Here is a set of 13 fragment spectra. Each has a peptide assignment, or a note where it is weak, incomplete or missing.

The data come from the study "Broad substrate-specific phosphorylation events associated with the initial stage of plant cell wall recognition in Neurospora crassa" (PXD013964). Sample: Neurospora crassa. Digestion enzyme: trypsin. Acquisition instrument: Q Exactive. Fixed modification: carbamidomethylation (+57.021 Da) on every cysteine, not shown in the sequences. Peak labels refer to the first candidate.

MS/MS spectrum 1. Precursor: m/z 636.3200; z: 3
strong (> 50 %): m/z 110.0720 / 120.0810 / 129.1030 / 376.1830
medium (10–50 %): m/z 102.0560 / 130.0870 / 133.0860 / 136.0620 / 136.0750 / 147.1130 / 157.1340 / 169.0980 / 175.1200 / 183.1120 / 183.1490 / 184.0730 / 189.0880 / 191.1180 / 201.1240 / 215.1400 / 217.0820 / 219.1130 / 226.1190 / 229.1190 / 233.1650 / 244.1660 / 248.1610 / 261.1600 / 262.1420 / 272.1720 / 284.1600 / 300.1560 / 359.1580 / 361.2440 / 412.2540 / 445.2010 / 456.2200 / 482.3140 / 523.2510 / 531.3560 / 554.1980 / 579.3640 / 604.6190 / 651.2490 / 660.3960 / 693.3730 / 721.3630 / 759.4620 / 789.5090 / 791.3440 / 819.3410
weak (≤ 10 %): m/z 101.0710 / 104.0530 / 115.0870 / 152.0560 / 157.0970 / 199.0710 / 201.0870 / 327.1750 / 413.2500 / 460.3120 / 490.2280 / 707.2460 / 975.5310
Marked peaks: 147.1130 is y1 +K | 248.1610 is y2 +T | 361.2440 is y3 +L | 460.3120 is y4 +V | 531.3560 is y5 +A | 660.3960 is y6 +E | 759.4620 is y7 +V | 975.5310 is y9 +SE | 554.1980 is b4 | 651.2490 is b5 +P | 819.3410 is b7 +PA | 129.1030 is y1-H2O | 130.0870 is y1-NH3 | 327.1750 is b3-H3PO4 | 456.2200 is b4-H3PO4 | 721.3630 is b7-H3PO4 | 791.3440 is a7 | 300.1560 is internal-VEA | 102.0560 is Imm-E
Rank 1: RTS(ph)EPPALSEVEAVLTK
ID confidence: tentative
Lower-ranked matches: RT(ph)SEPPALSEVEAVLTK [doubtful]

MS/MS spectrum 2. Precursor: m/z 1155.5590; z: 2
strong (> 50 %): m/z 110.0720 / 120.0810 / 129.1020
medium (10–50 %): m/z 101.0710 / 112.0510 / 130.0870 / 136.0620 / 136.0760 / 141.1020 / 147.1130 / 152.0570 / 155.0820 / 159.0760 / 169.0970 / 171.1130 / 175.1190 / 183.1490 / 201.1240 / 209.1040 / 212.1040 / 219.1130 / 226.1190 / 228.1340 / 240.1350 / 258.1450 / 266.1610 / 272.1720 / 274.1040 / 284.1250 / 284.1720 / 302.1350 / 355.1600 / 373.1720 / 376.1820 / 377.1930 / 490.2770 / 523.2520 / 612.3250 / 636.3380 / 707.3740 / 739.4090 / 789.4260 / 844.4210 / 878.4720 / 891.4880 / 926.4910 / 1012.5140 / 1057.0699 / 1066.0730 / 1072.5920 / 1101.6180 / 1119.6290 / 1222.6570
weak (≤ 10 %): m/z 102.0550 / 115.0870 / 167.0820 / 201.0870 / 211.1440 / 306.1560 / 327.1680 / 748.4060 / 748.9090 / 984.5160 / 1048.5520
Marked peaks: 147.1130 is y1 +K | 284.1720 is y2 +H | 1072.5920 is y9 | 302.1350 is b3 +VDS | 373.1720 is b4 +A | 129.1020 is y1-H2O | 130.0870 is y1-NH3 | 266.1610 is y2-H2O | 284.1250 is b3-H2O | 355.1600 is b4-H2O | 240.1350 is internal-SAV-H2O | 258.1450 is internal-SAV | 274.1040 is internal-DSA | 101.0710 is Imm-Q | 102.0550 is Imm-E | 110.0720 is Imm-H
Rank 1: VDSAVQGLEATS(ph)PPKESHIHK
ID confidence: fairly confident
Lower-ranked matches: VDSAVQGLEAT(ph)SPPKESHIHK [doubtful]
Chemical formula: C96H157N28O36P
Error: -0.8 ppm

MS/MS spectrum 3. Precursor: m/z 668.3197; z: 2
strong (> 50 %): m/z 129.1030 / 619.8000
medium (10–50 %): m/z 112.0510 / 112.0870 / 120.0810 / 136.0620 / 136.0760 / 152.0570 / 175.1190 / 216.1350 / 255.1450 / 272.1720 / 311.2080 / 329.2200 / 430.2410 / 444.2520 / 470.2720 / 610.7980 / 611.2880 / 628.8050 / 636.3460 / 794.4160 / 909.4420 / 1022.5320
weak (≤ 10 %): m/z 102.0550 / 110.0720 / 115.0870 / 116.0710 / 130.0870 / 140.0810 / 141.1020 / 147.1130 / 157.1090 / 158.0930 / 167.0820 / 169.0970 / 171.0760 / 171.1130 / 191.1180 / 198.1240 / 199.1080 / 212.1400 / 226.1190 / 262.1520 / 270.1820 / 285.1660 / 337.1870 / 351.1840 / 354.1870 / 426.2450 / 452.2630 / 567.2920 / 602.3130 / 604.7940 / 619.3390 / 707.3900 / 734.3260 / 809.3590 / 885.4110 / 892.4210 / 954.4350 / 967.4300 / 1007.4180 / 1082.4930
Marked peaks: 175.1190 is y1 +R | 272.1720 is y2 +P | 470.2720 is y4 +PT | 734.3260 is y6 +PS(ph) | 1007.4180 is y9 +DSA | 216.1350 is b2 +SK | 329.2200 is b3 +L | 444.2520 is b4 +D | 602.3130 is b6 +SA | 157.1090 is y1-H2O | 158.0930 is y1-NH3 | 255.1450 is y2-NH3 | 452.2630 is y4-H2O | 636.3460 is y6-H3PO4 | 707.3900 is y7-H3PO4 | 794.4160 is y8-H3PO4 | 909.4420 is y9-H3PO4 | 1022.5320 is y10-H3PO4 | 198.1240 is b2-H2O | 199.1080 is b2-NH3 | 311.2080 is b3-H2O | 619.3390 is prec-H3PO4 2+ | 112.0870 is Imm-R-NH3
Rank 1: SKLDSAPS(ph)PTPR
ID confidence: confident
Chemical formula: C53H91N16O22P
Error: +1.3 ppm

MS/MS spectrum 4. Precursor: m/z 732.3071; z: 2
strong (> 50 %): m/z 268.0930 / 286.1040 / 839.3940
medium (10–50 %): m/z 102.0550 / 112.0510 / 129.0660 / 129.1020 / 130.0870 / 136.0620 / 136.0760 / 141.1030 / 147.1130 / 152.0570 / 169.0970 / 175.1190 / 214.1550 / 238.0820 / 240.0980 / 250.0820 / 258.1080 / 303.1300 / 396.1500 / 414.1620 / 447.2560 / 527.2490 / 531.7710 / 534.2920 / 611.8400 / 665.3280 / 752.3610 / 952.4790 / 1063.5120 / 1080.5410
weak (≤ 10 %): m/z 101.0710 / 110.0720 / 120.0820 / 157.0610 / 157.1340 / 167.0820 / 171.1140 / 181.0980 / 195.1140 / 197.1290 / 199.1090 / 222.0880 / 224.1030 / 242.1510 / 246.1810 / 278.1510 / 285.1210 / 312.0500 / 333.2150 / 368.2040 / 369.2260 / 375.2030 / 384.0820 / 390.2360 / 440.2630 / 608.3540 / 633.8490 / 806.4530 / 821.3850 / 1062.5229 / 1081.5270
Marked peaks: 147.1130 is y1 +K | 246.1810 is y2 +V | 333.2150 is y3 +S | 390.2360 is y4 +G | 447.2560 is y5 +G | 534.2920 is y6 +S | 665.3280 is y7 +M | 752.3610 is y8 +S | 839.3940 is y9 +S | 952.4790 is y10 +L | 1080.5410 is y11 +Q | 384.0820 is b3 +SS(ph)E | 129.1020 is y1-H2O | 130.0870 is y1-NH3 | 821.3850 is y9-H2O | 1062.5229 is y11-H2O | 1063.5120 is y11-NH3 | 531.7710 is y11-H2O 2+ | 157.0610 is b2-H3PO4 | 286.1040 is b3-H3PO4 | 414.1620 is b4-H3PO4 | 527.2490 is b5-H3PO4 | 214.1550 is internal-QL-CO | 240.0980 is internal-EQ-H2O | 242.1510 is internal-QL | 258.1080 is internal-EQ | 101.0710 is Imm-Q | 102.0550 is Imm-E
Rank 1: SS(ph)EQLSSMSGGSVK
ID confidence: tentative
Lower-ranked matches: S(ph)SEQLSSMSGGSVK [tentative]

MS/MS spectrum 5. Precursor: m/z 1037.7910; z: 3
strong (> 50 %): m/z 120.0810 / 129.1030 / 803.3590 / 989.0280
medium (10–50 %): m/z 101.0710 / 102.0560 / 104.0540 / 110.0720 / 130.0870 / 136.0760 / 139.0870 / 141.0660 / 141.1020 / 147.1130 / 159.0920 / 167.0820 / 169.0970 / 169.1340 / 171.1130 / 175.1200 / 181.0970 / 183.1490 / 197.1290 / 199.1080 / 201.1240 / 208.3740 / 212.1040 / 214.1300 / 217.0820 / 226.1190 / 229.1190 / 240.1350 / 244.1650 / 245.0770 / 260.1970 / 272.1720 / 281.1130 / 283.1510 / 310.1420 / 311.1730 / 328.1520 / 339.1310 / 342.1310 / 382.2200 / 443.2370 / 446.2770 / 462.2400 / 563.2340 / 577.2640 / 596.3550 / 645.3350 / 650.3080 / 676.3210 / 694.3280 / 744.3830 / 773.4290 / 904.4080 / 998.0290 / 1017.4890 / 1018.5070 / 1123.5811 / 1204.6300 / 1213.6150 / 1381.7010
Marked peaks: 147.1130 is y1 +K | 462.2400 is y3 +WE | 577.2640 is y4 +D | 803.3590 is y6 +PE | 904.4080 is y7 +T | 1017.4890 is y8 +I | 1213.6150 is y10 +PV | 217.0820 is b2 +ES | 129.1030 is y1-H2O | 130.0870 is y1-NH3 | 102.0560 is a1 | 310.1420 is internal-PTE-H2O | 311.1730 is internal-NPV | 328.1520 is internal-PTE | 342.1310 is internal-PED | 104.0540 is Imm-M | 159.0920 is Imm-W
Rank 1: ESGT(ph)PTEEEKVTDMVANPVITPEDWEK
ID confidence: leaning
Lower-ranked matches: ESGTPT(ph)EEEKVTDMVANPVITPEDWEK [doubtful]; ESGTPTEEEKVT(ph)DMVANPVITPEDWEK [doubtful]

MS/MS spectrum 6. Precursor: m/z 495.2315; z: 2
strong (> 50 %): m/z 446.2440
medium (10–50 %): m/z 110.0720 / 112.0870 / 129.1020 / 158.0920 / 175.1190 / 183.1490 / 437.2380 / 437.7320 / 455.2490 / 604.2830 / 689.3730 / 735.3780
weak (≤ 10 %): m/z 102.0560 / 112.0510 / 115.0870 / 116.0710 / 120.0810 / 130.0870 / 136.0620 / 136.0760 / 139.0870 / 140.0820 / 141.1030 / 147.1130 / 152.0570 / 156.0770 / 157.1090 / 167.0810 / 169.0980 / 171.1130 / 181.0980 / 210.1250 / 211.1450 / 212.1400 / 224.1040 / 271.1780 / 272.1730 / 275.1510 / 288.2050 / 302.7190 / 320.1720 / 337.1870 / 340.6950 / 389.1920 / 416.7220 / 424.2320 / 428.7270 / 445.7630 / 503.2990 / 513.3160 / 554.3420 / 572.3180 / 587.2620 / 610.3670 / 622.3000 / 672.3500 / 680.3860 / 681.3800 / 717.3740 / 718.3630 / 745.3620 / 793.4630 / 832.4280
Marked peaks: 175.1190 is y1 +R | 288.2050 is y2 +L | 503.2990 is y5 +GTG | 320.1720 is b2 +RY | 157.1090 is y1-H2O | 158.0920 is y1-NH3 | 271.1780 is y2-NH3 | 572.3180 is y6-H3PO4 | 735.3780 is y7-H3PO4 | 389.1920 is b3-H3PO4 | 604.2830 is b6-H3PO4 | 717.3740 is b7-H3PO4 | 446.2440 is prec-H3PO4 2+ | 171.1130 is internal-GL | 112.0870 is Imm-R-NH3 | 136.0760 is Imm-Y
Rank 1: RYS(ph)GTGLR
ID confidence: fairly confident
Chemical formula: C38H65N14O15P
Error: -0.7 ppm

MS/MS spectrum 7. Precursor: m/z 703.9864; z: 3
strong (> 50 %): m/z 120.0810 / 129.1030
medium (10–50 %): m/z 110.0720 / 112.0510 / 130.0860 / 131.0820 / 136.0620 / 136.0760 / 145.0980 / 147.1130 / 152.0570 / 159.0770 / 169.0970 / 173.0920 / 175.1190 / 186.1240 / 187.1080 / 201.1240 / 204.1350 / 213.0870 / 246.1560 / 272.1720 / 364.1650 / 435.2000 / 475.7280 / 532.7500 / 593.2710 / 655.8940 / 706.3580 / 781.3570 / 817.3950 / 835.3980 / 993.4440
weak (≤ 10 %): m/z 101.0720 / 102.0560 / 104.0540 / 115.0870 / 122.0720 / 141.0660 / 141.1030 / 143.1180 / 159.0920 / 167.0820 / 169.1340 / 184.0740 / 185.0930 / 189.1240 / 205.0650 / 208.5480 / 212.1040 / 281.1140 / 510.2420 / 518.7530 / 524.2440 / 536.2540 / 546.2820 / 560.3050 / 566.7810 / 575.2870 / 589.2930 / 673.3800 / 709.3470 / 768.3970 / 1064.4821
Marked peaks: 147.1130 is y1 +K | 204.1350 is y2 +G | 364.1650 is y3 +C | 435.2000 is y4 +A | 536.2540 is y5 +T | 593.2710 is y6 +G | 706.3580 is y7 +L | 835.3980 is y8 +E | 173.0920 is b2 +TA | 546.2820 is b5 +VHH | 709.3470 is b6 +Y | 129.1030 is y1-H2O | 130.0860 is y1-NH3 | 186.1240 is y2-H2O | 187.1080 is y2-NH3 | 817.3950 is y8-H2O | 475.7280 is b9-H3PO4 2+ | 1064.4821 is b10-H3PO4 | 532.7500 is b10-H3PO4 2+ | 589.2930 is b11-H3PO4 2+ | 145.0980 is a2 | 102.0560 is Imm-E | 110.0720 is Imm-H | 136.0760 is Imm-Y
Rank 1: TAVHHYTGT(ph)NIELGTACGK
ID confidence: tentative
Lower-ranked matches: TAVHHYT(ph)GTNIELGTACGK [tentative]

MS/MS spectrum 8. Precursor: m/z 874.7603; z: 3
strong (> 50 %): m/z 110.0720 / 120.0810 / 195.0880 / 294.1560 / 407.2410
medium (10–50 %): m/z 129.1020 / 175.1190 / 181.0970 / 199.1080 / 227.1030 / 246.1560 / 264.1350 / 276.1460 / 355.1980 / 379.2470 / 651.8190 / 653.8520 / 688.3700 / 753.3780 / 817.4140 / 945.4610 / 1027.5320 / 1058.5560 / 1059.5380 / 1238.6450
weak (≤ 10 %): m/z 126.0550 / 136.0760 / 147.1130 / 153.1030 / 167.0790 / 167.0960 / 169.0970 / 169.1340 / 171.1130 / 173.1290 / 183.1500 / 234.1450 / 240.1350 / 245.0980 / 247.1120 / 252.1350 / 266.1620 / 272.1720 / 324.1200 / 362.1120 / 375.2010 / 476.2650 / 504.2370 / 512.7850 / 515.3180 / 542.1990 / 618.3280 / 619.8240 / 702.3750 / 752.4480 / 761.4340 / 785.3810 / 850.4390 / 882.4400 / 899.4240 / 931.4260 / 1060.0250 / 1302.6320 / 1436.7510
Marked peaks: 175.1190 is y1 +R | 246.1560 is y2 +A | 375.2010 is y3 +E | 504.2370 is y4 +E | 688.3700 is y6 +AI | 817.4140 is y7 +E | 945.4610 is y8 +Q | 1058.5560 is y9 +I | 1302.6320 is y11 +PM(ox) | 651.8190 is y11 2+ | 931.4260 is y16 2+ | 195.0880 is b2 +HG | 294.1560 is b3 +V | 407.2410 is b4 +I | 761.4340 is b7 +PEK | 1060.0250 is b19 2+ | 1238.6450 is y11-CH4SO | 619.8240 is y11-CH4SO 2+ | 785.3810 is y14-H3PO4 2+ | 882.4400 is y16-H3PO4 2+ | 899.4240 is y16-CH4SO 2+ | 1059.5380 is y19-H3PO4 2+ | 276.1460 is b3-H2O | 512.7850 is b10-H3PO4 2+ | 167.0960 is a2 | 266.1620 is a3 | 379.2470 is a4 | 171.1130 is internal-PT-CO | 181.0970 is internal-PT-H2O | 199.1080 is internal-PT | 227.1030 is internal-PE | 245.0980 is internal-PM(ox) | 355.1980 is internal-PEK | 362.1120 is internal-PPS(ph) | 110.0720 is Imm-H
Rank 1: HGVIPEKPPS(ph)PTPM(ox)IQEAIEEAR
ID confidence: fairly confident
Chemical formula: C111H181N30O39PS
Error: +1.1 ppm

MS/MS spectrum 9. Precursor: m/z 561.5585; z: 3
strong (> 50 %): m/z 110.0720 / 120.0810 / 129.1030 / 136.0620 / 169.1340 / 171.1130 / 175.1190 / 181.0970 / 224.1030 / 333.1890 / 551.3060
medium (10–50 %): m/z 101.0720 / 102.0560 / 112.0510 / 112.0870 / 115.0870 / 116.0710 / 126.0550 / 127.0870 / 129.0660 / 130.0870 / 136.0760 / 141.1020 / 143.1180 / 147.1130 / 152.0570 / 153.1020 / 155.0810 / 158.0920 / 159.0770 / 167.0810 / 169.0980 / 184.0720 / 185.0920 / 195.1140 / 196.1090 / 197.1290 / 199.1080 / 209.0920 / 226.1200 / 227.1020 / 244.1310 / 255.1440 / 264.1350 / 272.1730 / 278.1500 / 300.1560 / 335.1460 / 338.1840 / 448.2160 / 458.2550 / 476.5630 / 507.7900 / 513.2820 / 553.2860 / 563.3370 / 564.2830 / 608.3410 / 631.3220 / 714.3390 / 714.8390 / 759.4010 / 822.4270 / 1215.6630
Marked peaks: 175.1190 is y1 +R | 333.1890 is y3 +TG | 448.2160 is y4 +D | 759.4010 is y7 +PTL | 458.2550 is y8 2+ +R | 507.7900 is y9 2+ +V | 551.3060 is y10 2+ +S | 631.3220 is y11 2+ +C | 158.0920 is y1-NH3 | 112.0870 is Imm-R-NH3
Rank 1: S(ph)S(ph)SCSVRPTLDTGR
ID confidence: doubtful
Lower-ranked matches: S(ph)SS(ph)CSVRPTLDTGR [doubtful]; SS(ph)S(ph)CSVRPTLDTGR [doubtful]

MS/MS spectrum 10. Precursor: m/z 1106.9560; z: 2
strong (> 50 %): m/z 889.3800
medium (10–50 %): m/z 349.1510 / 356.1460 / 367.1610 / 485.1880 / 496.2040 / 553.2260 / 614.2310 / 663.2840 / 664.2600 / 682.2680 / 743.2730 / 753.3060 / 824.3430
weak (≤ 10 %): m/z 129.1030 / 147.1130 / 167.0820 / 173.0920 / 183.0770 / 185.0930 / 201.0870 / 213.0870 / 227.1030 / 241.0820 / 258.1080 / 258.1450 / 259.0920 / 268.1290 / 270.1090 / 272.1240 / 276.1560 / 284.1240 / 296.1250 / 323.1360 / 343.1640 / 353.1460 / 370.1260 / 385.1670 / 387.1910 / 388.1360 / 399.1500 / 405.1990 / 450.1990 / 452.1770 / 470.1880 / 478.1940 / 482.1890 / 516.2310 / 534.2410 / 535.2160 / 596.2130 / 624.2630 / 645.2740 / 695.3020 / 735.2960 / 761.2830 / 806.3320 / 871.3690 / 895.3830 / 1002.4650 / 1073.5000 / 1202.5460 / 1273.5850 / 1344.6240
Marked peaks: 147.1130 is y1 +K | 276.1560 is y2 +E | 405.1990 is y3 +E | 534.2410 is y4 +E | 663.2840 is y5 +E | 889.3800 is y7 +PE | 1002.4650 is y8 +I | 1073.5000 is y9 +A | 1202.5460 is y10 +E | 1273.5850 is y11 +A | 1344.6240 is y12 +A | 201.0870 is b2 +EA | 129.1030 is y1-H2O | 258.1450 is y2-H2O | 387.1910 is y3-H2O | 516.2310 is y4-H2O | 645.2740 is y5-H2O | 871.3690 is y7-H2O | 183.0770 is b2-H2O | 284.1240 is b3-H2O | 173.0920 is a2 | 258.1080 is internal-GEA | 272.1240 is internal-EAA | 343.1640 is internal-EAAA | 356.1460 is internal-PEE | 370.1260 is internal-EEE-H2O | 388.1360 is internal-EEE | 485.1880 is internal-PEEE | 614.2310 is internal-PEEEE | 743.2730 is internal-PEEEEE
Rank 1: EATT(ph)EGEAAAEAIPEEEEEK
ID confidence: tentative
Lower-ranked matches: EAT(ph)TEGEAAAEAIPEEEEEK [tentative]

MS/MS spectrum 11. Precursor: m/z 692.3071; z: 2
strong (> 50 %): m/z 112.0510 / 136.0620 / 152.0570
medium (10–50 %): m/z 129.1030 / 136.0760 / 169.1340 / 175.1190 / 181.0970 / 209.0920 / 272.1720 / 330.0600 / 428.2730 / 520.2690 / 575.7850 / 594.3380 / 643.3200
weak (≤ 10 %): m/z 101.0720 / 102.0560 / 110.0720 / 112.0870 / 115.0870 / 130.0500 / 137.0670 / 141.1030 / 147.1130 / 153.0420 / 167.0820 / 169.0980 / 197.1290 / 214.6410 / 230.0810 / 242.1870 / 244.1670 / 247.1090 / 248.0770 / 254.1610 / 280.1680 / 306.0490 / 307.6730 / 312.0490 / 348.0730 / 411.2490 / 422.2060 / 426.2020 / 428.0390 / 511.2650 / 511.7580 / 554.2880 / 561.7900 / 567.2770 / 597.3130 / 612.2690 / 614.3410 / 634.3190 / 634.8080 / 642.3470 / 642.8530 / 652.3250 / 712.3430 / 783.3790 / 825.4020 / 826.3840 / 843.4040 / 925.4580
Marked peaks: 175.1190 is y1 +R | 272.1720 is y2 +P | 428.2730 is y3 +R | 614.3410 is y5 +AD | 307.6730 is y5 2+ | 843.4040 is y7 +ND | 422.2060 is y7 2+ | 520.2690 is y9 2+ +PV | 254.1610 is y2-H2O | 411.2490 is y3-NH3 | 597.3130 is y5-NH3 | 712.3430 is y6-NH3 | 825.4020 is y7-H2O | 826.3840 is y7-NH3 | 925.4580 is y8-NH3 | 511.2650 is y9-H2O 2+ | 511.7580 is y9-NH3 2+ | 561.7900 is y10-H3PO4 2+ | 247.1090 is b2-H3PO4 | 643.3200 is prec-H3PO4 2+ | 426.2020 is internal-PVND | 112.0870 is Imm-R-NH3 | 136.0760 is Imm-Y
Rank 1: YT(ph)PVNDADRPR
ID confidence: confident
Chemical formula: C55H87N18O22P
Error: +1.2 ppm

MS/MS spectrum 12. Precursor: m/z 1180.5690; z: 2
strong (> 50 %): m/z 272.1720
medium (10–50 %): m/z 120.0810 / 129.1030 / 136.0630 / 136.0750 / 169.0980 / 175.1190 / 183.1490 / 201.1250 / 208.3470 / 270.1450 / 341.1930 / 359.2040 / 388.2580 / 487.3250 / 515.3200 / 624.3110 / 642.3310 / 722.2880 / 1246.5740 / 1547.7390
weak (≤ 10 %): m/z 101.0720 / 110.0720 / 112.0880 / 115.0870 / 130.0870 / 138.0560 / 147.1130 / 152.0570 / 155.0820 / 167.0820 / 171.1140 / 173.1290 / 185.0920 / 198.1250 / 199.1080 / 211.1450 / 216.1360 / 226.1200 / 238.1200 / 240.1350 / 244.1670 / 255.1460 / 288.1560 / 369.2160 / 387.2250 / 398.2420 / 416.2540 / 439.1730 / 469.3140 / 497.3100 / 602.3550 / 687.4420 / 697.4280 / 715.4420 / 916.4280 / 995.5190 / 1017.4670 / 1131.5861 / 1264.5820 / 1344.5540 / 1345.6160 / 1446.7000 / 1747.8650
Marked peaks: 175.1190 is y1 +R | 272.1720 is y2 +P | 439.1730 is y3 +S(ph) | 722.2880 is y6 +PAD | 1344.5540 is y11 | 216.1360 is b2 +KS | 416.2540 is b4 +SI | 515.3200 is b5 +V | 602.3550 is b6 +S | 715.4420 is b7 +I | 255.1460 is y2-NH3 | 341.1930 is y3-H3PO4 | 624.3110 is y6-H3PO4 | 916.4280 is y8-H3PO4 | 1017.4670 is y9-H3PO4 | 1246.5740 is y11-H3PO4 | 1446.7000 is y13-H3PO4 | 1547.7390 is y14-H3PO4 | 1747.8650 is y16-H3PO4 | 198.1250 is b2-H2O | 199.1080 is b2-NH3 | 398.2420 is b4-H2O | 497.3100 is b5-H2O | 697.4280 is b7-H2O | 388.2580 is a4 | 487.3250 is a5 | 687.4420 is a7 | 1131.5861 is prec-H3PO4 2+ | 169.0980 is internal-PA | 173.1290 is internal-SI-CO | 201.1250 is internal-SI | 270.1450 is internal-SSI-H2O | 288.1560 is internal-SSI | 387.2250 is internal-SSIV | 101.0720 is Imm-Q | 112.0880 is Imm-R-NH3 | 136.0750 is Imm-Y
Rank 1: KSSIVSITTVTQTYEPADS(ph)PR
ID confidence: confident
Chemical formula: C98H163N26O39P
Error: -3.1 ppm

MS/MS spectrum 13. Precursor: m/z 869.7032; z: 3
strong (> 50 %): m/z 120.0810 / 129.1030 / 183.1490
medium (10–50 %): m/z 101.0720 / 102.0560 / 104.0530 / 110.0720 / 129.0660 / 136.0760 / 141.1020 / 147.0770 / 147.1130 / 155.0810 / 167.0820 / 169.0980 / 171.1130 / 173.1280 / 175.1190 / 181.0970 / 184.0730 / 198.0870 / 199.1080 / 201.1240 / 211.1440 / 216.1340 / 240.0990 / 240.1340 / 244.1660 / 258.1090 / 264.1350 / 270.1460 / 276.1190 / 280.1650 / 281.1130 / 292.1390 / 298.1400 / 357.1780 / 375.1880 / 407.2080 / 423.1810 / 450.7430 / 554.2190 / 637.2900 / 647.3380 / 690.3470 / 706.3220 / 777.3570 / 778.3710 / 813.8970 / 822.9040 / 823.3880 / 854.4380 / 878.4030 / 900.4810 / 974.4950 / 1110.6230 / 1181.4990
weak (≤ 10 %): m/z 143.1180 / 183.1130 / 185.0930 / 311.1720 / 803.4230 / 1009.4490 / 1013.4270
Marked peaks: 175.1190 is y1 +R | 407.2080 is y3 +MT | 554.2190 is y9 2+ | 276.1190 is b3 +SST | 375.1880 is b4 +V | 706.3220 is y6-H3PO4 | 777.3570 is y7-H3PO4 | 878.4030 is y8-H3PO4 | 1009.4490 is y9-H3PO4 | 1181.4990 is y11-H3PO4 | 258.1090 is b3-H2O | 357.1780 is b4-H2O | 147.0770 is a2 | 292.1390 is internal-PGH | 423.1810 is internal-PGHM | 102.0560 is Imm-E | 104.0530 is Imm-M | 110.0720 is Imm-H
Rank 1: SSTVIPGHMMSSIGDMTAS(ph)TEMTR
ID confidence: fairly confident
Chemical formula: C101H172N29O41PS4
Error: -0.3 ppm